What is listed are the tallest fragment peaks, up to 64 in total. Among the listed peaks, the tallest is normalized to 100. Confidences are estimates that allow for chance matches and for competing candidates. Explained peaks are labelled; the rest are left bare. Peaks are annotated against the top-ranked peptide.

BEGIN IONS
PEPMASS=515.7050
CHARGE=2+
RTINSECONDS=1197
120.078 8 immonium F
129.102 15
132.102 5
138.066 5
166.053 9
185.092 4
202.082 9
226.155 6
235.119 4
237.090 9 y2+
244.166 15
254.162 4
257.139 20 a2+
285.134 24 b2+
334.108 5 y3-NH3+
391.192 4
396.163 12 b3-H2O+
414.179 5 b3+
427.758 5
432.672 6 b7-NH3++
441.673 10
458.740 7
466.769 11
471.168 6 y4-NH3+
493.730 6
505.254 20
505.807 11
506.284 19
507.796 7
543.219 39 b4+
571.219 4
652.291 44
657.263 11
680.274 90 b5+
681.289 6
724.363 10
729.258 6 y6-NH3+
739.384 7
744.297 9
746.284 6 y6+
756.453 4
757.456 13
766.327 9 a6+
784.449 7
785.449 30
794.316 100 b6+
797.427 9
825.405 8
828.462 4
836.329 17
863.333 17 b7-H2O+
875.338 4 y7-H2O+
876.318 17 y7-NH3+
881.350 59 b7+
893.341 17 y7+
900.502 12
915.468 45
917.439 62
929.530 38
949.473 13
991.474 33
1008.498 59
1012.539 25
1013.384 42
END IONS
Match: HFEEHNSM (confident, 99%)
Mods: none
Elemental formula: C43H59N13O15S
Calculated monoisotopic mass: 1029.3974 Da
Precursor error: -1.9 ppm
Intensity explained: 40%
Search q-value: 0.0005
Protein: Nucleolar and spindle-associated protein 1 (NUSAP1, Q9BXS6)
Position in protein: 209-216
Residues the ladder does not order: none

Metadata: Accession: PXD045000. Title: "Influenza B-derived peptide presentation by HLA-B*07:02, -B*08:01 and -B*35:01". The sample was taken from Homo sapiens. Sample details: strain: C1R.B*07:02; material: B-lymphoblastoid cells; genotype: transfected with HLA-B*07:02; treatment: uninfected; extract: HLA class I peptides immunopurified with W6/32 antibody; fraction: pool 7. No enzymatic digestion preceded the measurement of these peptides. Mass spectrometer: Q Exactive.